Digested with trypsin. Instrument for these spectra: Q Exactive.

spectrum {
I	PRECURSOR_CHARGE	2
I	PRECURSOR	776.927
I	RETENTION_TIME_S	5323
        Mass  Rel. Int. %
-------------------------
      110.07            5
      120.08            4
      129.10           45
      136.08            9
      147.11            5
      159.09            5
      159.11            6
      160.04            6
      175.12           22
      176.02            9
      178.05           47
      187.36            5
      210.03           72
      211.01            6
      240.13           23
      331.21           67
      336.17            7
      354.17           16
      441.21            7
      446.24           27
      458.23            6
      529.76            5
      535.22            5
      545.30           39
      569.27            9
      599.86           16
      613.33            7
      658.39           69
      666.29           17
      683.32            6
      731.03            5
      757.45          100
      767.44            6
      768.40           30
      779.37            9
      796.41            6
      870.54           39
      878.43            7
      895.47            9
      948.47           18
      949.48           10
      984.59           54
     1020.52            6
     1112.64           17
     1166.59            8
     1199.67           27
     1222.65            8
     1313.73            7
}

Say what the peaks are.
757.45 → y7
658.39 → y6
331.21 → y3
984.59 → y9
870.54 → y8
545.30 → y5
768.40 → parent-NH3²⁺
446.24 → y4
1199.67 → y11
240.13 → b2
175.12 → y1
1112.64 → y10
666.29 → b6-NH3
354.17 → b3
569.27 → b5
779.37 → b7-NH3
895.47 → b8
1222.65 → b11
878.43 → b8-NH3
336.17 → b3-H2O
441.21 → b4
1313.73 → y12
458.23 → int. KNSQ
796.41 → b7
683.32 → b6

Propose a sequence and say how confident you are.
(-17.03)-QKNSQNIVLVDGVR, probability 0.99

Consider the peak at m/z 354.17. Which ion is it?
The peak at m/z 354.17 comes from b3, that is, the first 3 residues (QKN), charge 1+.

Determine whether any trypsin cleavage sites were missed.
1 altogether: after K2.

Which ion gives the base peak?
m/z 757.45 represents y7, namely the last 7 residues (VLVDGVR), charge 1+.

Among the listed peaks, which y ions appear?
y1, y3, y4, y5, y6, y7, y8, y9, y10, y11 and y12.